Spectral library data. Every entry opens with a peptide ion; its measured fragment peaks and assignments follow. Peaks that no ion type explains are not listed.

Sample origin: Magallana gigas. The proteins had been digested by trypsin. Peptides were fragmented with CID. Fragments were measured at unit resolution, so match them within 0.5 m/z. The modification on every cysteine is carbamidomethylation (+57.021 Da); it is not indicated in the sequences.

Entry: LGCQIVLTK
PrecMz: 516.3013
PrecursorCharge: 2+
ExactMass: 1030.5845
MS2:
- 248.20/198 y2
- 331.24/130 b3
- 361.30/422 y3
- 431.42/1000 y7++
- 459.09/97 b4
- 460.23/394 y4
- 461.39/91 y4 isotope
- 507.47/730 parent-H2O++
- 572.11/181 b5
- 573.34/227 y5
- 671.36/279 b6
- 672.30/112 b6 isotope
- 701.46/255 y6
- 702.43/127 y6 isotope
- 784.41/196 b7
- 785.44/79 b7 isotope
- 861.43/179 y7
- 862.46/76 y7 isotope
- 885.44/103 b8
- 918.46/254 y8
- 919.44/115 y8 isotope
END
Match probability: 0.99

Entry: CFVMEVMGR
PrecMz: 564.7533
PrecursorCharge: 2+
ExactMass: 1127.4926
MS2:
- 232.20/109 y2
- 280.20/325 a2
- 308.18/284 b2
- 363.28/174 y3
- 407.25/492 b3
- 462.29/257 y4
- 538.22/158 b4
- 555.64/860 parent-H2O++
- 591.32/382 y5
- 667.19/134 b5
- 722.32/1000 y6
- 766.23/124 b6
- 821.40/951 y7
END
Match probability: 0.99

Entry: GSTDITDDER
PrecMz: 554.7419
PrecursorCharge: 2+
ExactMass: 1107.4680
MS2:
- 304.30/134 y2
- 456.30/75 b5-H2O
- 473.95/502 y8-H2O++ or b5
- 482.96/219 y8++
- 526.29/79 y9++
- 534.17/154 y4
- 545.84/1000 parent-H2O++
- 635.32/400 y5
- 748.41/95 y6
- 805.33/105 b8
- 863.40/69 y7
END
Match probability: 0.99